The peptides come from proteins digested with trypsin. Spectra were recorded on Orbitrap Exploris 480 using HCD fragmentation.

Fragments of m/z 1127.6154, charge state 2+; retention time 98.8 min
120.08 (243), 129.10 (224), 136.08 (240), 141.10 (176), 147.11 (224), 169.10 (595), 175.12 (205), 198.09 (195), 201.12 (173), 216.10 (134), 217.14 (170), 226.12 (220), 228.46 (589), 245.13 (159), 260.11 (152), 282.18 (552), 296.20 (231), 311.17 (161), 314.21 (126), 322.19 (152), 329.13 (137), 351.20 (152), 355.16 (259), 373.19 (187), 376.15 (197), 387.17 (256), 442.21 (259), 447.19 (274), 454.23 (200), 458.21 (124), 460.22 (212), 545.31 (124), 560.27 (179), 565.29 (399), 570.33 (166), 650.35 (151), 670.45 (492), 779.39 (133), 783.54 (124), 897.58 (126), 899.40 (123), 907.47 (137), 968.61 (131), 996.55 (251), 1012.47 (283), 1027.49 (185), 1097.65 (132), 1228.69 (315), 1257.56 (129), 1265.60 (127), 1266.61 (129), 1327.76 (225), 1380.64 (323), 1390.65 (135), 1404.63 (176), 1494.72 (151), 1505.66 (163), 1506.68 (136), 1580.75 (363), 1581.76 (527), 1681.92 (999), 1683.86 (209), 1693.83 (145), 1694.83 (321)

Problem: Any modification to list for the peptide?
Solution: None.

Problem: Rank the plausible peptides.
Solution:
1) LMQSLPQEVMEANLPSILLK	99%

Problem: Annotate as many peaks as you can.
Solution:
y15: 1681.92
y6: 670.45
y11: 1228.69
internal PQE: 355.16
y18-H2O²⁺: 996.55
internal SIL-H2O: 296.20
y12: 1327.76
y1-H2O: 129.10
y1: 147.11
b4: 460.22
internal PQEV: 454.23
b3: 373.19
a2: 217.14
b2: 245.13
y10: 1097.65
y9: 968.61
y8: 897.58
internal SIL: 314.21
y7: 783.54
Probable second peptide in the scan: DYPALLSLDENELEEQFVK (2+, m/z 1126.56): b3 376.15, b4 447.19, b5 560.27, y5 650.35